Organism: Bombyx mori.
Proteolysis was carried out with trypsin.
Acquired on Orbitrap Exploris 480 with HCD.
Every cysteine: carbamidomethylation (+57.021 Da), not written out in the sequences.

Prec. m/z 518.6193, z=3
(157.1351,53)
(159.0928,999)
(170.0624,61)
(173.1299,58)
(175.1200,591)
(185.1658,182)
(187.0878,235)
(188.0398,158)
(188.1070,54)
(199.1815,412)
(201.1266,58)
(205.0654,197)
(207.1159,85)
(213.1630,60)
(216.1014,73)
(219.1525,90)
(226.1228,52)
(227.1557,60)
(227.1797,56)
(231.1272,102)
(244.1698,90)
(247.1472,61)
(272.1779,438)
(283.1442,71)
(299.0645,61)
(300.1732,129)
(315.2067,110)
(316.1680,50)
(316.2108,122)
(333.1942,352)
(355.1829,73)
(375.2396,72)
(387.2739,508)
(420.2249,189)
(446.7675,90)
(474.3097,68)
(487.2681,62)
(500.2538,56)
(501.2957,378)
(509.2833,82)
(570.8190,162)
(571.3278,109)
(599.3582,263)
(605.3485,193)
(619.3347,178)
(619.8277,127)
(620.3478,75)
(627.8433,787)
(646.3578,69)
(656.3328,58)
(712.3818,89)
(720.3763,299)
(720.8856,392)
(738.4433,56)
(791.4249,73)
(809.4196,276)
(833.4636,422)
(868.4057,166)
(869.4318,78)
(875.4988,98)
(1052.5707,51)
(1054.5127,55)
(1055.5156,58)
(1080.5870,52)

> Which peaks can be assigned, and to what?
175.1200 is y1 +R, 387.2739 is y3 +LV, 599.3582 is y5 +PD, 446.7675 is y7^2+ +HR, 570.8190 is y9^2+ +TF, 627.8433 is y10^2+ +N, 720.8856 is y11^2+ +W, 300.1732 is b2 +LW, 875.4988 is y7-17, 619.3347 is y10-17^2+, 272.1779 is a2, 185.1658 is LV-28 internal, 213.1630 is LV internal, 216.1014 is NT internal, 159.0928 is W immonium

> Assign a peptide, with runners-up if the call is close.
LWNTFHRPDLVR
P(correct): 0.99
Apparently also in the isolation window: GM[+15.9949]LDMVISR, 2+, precursor 519.26. Ions: 205.0654 is b2, 375.2396 is y3, 474.3097 is y4, 605.3485 is y5, 720.3763 is y6, 833.4636 is y7